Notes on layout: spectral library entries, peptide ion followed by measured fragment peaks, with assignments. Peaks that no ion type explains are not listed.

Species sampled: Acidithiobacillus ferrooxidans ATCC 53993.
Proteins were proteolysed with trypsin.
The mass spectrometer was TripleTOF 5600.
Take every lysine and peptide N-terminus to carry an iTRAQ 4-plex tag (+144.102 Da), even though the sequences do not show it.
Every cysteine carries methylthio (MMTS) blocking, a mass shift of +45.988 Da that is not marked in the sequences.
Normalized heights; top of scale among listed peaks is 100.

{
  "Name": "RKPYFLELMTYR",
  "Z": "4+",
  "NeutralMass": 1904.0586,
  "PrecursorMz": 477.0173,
  "mz": [104.053, 120.081, 136.076, 175.119, 321.153, 338.185, 422.207, 439.230, 545.407, 570.270, 683.352, 805.523, 833.522, 952.593, 980.592],
  "rel": [12, 24, 18, 19, 21, 20, 12, 50, 12, 41, 23, 65, 38, 100, 42],
  "annotation": ["imm. M", "imm. F", "imm. Y", "y_1", "y_2-NH3", "y_2", "y_3-NH3", "y_3", "a_2", "y_4", "y_5", "a_4", "b_4", "a_5", "b_5"]
}
Confidence: 99%

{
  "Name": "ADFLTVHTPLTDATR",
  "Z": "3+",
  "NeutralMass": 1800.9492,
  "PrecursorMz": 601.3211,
  "mz": [110.072, 145.108, 175.120, 216.148, 259.139, 331.173, 347.207, 450.244, 462.229, 478.239, 591.327, 674.359, 692.373, 756.386, 773.417, 791.432, 874.467, 993.511, 994.498, 994.518],
  "rel": [34, 5, 6, 6, 4, 46, 23, 18, 5, 49, 32, 58, 11, 7, 100, 4, 6, 4, 4, 5],
  "annotation": ["imm. H", "cleaved tag", "y_1", "b_1", "y_2-NH3", "b_2", "y_3", "a_3", "y_4", "b_3", "b_4", "b_5-H2O", "b_5", "y_7-NH3", "y_7", "b_6", "y_8", "y_9-H2O", "y_9-NH3", "y_9-H2O iso1"]
}
Confidence: 99%